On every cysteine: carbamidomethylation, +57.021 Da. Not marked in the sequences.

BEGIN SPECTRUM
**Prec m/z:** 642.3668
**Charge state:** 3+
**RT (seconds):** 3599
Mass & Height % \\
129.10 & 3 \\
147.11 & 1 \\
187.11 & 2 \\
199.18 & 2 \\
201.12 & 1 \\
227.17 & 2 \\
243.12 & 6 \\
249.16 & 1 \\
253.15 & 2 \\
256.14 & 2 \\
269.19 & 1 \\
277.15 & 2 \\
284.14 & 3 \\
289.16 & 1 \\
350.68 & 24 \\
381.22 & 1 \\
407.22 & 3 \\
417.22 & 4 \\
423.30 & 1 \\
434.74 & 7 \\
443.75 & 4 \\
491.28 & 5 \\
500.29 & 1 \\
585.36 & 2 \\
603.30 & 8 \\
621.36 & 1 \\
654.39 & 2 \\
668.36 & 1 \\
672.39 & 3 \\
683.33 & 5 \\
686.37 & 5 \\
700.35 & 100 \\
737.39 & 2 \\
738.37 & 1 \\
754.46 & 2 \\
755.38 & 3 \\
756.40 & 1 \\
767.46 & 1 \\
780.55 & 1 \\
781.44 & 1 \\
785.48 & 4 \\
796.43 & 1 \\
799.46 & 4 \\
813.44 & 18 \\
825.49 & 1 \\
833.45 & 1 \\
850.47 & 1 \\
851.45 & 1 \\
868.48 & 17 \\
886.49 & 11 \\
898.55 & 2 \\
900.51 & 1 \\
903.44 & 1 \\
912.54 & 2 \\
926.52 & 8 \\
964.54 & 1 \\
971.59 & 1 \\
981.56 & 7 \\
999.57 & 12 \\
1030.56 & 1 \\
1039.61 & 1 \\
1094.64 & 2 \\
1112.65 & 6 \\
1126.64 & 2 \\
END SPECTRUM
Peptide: DVKETLLSLLLPWQNR [0.99]
Calculated monoisotopic mass: 1924.0782 Da | Error: +0.2 ppm | Cleavages seen: 9 of 15 | Neutral mass: 1924.079 Da
Matched peaks: a2 = 187.11, internal-LL-CO = 199.18, internal-LS = 201.12, internal-LL = 227.17, internal-PW-CO = 256.14, internal-PW = 284.14, y2 = 289.16, y5 2+ = 350.68, y6 2+ = 407.22, y3 = 417.22, b8-H2O 2+ = 434.74, b8 2+ = 443.75, b9-H2O 2+ = 491.28, b9 2+ = 500.29, y4 = 603.30, b6-H2O = 668.36, y5-NH3 = 683.33, b6 = 686.37, y5 = 700.35, b7-H2O = 781.44, b7 = 799.46, y6 = 813.44, b8-H2O = 868.48, b8 = 886.49, y7 = 926.52, b9-H2O = 981.56, b9 = 999.57, y8 = 1039.61, b10-H2O = 1094.64, b10 = 1112.65, y9 = 1126.64

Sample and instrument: Sample details: run type: standard. How were the ions fragmented? By HCD. Material: synthetic peptides.